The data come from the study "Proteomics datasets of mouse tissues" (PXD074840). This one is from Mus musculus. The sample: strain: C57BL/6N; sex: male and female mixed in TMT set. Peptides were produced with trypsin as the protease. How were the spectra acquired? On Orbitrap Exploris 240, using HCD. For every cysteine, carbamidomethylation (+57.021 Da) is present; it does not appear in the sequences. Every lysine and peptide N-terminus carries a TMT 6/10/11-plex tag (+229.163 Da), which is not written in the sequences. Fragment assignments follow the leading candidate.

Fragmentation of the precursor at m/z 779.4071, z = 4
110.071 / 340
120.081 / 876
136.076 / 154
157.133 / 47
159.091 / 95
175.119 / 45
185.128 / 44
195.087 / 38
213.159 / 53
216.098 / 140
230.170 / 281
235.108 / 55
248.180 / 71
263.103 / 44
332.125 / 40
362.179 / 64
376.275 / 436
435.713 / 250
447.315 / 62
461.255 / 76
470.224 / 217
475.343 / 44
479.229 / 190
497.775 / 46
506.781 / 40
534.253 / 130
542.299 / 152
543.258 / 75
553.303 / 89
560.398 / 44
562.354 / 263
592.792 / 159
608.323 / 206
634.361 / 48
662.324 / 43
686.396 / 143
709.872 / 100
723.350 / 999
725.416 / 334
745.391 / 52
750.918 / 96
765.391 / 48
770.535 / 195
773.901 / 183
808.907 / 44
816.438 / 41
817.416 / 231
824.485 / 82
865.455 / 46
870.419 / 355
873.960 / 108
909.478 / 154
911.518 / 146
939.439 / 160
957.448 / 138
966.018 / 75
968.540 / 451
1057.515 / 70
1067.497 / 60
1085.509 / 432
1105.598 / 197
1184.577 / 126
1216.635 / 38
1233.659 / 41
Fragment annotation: y1 +K (376.275); y2 +W (562.354); y3 +Y (725.416); y4 +V (824.485); y5 +S (911.518); y6 +G (968.540); y7 +H (1105.598); y7^2 (553.303); y8 +Q (1233.659); y10^2 +GQ (709.872); y11^2 +A (745.391); y12^2 +G (773.901); y13^2 +S (817.416); y14^2 +L (873.960); y15^2 +A (909.478); y16^2 +L (966.018); b3 +SSG (461.255); b4 +F (608.323); b5 +D (723.350); b6 +F (870.419); b7 +S (957.448); b8 +Q (1085.509); b9 +V (1184.577); y8-17 (1216.635); y12-17^2 (765.391); y13-17^2 (808.907); b7-18 (939.439); b8-18 (1067.497); a8 (1057.515); LA-28 internal (157.133); LA internal (185.128); HG internal (195.087); VL internal (213.159); SQ internal (216.098); FS internal (235.108); FD internal (263.103); imm. H (110.071); imm. F (120.081); imm. Y (136.076); imm. W (159.091); intact tag (230.170)
Sequence: SSGFDFSQVLALSGAGQQHGSVYWK (firm)
Mods: only the fixed ones
Calculated monoisotopic mass: 3113.5976 Da
Error: +0.5 ppm
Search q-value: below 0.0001
Protein: Xylulose kinase (Xylb, Q3TNA1)
Taxon: Mus musculus
Neutral mass: 3113.599 Da
Residues the ladder does not order: S1-G3, G16-Q17